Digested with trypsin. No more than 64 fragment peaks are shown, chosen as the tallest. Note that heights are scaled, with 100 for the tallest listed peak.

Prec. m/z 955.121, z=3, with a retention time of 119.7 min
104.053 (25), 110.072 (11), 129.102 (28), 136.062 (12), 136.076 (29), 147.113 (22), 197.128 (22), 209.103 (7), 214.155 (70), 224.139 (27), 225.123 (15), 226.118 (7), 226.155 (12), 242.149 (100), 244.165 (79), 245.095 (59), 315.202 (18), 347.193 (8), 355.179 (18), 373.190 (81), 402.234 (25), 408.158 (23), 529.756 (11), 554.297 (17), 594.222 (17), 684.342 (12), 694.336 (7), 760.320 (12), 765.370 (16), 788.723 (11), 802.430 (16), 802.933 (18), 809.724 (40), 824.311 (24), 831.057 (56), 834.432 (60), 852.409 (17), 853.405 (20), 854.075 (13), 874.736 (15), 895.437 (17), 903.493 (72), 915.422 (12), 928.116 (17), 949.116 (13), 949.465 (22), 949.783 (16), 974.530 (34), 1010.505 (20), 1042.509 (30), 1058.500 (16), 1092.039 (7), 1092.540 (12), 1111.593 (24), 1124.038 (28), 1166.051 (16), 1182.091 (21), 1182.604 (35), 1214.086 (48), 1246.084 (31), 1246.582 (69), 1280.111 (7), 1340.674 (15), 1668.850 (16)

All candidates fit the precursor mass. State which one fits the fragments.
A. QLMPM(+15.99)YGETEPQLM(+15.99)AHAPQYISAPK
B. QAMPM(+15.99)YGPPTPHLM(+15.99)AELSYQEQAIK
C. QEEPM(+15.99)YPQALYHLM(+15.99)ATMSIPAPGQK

The answer is A, QLMPM(+15.99)YGETEPQLM(+15.99)AHAPQYISAPK. Compare the matched b and y ions: 13 for A, 1 for B and 1 for C.

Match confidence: very strong, 99%
Peak labels: b_2 at 242.149 | b_3 at 373.190 | y_2 at 244.165 | y_8 at 903.493 | a_2 at 214.155 | y_22^2+i at 1246.582 | y_15^2 at 834.432 | int(PM(+15.99)) at 245.095 | y_22^3 at 831.057 | y_22-CH4SO^2 at 1214.086 | y_9 at 974.530 | y_22^2 at 1246.084 | y_19^2 at 1042.509 | imm(Y) at 136.076 | y_20^2 at 1124.038 | y_1-H2O at 129.102 | b_2-H2O at 224.139 | imm(M) at 104.053 | y_4 at 402.234 | y_10 at 1111.593 | int(PM(+15.99)Y) at 408.158 | y_1 at 147.113 | y_19-CH4SO^2 at 1010.505 | b_3-H2O at 355.179 | y_3 at 315.202 | y_15-CH4SO^2+i at 802.933 | int(PM(+15.99)YGE) at 594.222 | y_15-CH4SO^2 at 802.430 | b_2-NH3 at 225.123 | y_23^3 at 874.736 | precursor-H2O^3 at 949.116 | y_20-CH4SO^2+i at 1092.540 | y_2-H2O at 226.155 | imm(H) at 110.072 | int(PQ) at 226.118 | y_20-CH4SO^2 at 1092.039 | int(AH) at 209.103 | int(PQLM(+15.99)AH) at 694.336